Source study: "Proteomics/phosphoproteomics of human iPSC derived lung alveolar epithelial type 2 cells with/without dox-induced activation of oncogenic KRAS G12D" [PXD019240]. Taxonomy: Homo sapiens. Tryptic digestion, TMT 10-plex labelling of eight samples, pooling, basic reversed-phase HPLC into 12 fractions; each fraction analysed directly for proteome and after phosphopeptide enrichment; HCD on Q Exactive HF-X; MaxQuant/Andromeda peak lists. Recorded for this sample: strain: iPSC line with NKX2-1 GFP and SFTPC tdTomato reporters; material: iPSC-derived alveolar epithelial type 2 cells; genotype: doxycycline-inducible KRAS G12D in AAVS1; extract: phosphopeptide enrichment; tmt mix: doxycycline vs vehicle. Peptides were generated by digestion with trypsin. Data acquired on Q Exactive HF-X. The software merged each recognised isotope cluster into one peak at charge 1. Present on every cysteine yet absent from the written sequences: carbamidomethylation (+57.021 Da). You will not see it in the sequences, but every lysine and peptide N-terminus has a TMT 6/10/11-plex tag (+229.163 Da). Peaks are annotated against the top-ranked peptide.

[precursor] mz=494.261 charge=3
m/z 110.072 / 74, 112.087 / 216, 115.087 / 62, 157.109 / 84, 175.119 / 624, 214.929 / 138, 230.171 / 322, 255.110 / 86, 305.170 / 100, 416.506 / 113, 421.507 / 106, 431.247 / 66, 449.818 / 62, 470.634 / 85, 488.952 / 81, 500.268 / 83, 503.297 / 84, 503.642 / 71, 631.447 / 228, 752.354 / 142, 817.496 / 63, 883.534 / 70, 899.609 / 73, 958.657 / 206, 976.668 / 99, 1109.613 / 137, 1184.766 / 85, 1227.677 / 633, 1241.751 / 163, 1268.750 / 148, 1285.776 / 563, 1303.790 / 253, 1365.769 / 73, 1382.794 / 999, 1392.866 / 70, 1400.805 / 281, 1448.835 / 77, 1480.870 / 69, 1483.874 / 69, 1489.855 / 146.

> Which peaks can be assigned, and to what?
110.072 (imm(H)), 112.087 (imm(R-NH3)), 157.109 (y1-H2O), 175.119 (y1), 230.171 (whole tag), 431.247 (b2), 500.268 (b3-H3PO4), 631.447 (y3), 752.354 (b5-H3PO4), 883.534 (y5), 1109.613 (b6-H3PO4)

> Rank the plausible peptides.
SNS[Phospho]HDKVR
Probability: 0.90
Next best: S[Phospho]NSHDKVR (0.05)
Localization is not certain.

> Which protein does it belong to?
S phase cyclin A-associated protein in the endoplasmic reticulum (SCAPER, Q9BY12), residues 8 to 15.